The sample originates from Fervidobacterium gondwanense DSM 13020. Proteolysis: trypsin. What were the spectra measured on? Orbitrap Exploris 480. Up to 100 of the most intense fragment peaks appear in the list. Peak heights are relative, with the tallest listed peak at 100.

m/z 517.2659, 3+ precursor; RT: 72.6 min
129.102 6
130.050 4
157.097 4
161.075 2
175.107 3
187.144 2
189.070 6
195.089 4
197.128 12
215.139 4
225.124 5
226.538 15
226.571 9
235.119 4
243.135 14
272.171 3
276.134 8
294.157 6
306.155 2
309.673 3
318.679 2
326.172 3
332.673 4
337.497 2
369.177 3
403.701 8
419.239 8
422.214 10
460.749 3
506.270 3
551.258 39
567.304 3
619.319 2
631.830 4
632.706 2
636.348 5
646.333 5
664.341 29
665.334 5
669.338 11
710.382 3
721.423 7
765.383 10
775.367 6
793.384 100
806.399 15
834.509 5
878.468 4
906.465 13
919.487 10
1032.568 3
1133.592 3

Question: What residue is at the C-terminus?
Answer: Residue: arginine (R).

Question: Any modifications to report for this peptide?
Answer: No.

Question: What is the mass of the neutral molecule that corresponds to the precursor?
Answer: The value is 1548.776 Da, the product of (m/z − 1.00728) and 3.

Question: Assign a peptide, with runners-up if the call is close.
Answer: MGVETIIHYSFPR
Probability correct: 99%

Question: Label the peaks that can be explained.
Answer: y2 = 272.17 | y3 = 419.24 | y4 = 506.27 | y5 = 669.34 | y6 = 806.40 | y6++ = 403.70 | y7 = 919.49 | y8 = 1032.57 | y9 = 1133.59 | y9++ = 567.30 | y10++ = 631.83 | b2 = 189.07 | y5-H2O++ = 326.17 | a2 = 161.08

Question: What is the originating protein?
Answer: DUF3798 domain-containing protein (SAMN02745226_01201, A0A1M7SS42), residues 148 to 160.

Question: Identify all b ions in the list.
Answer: b2.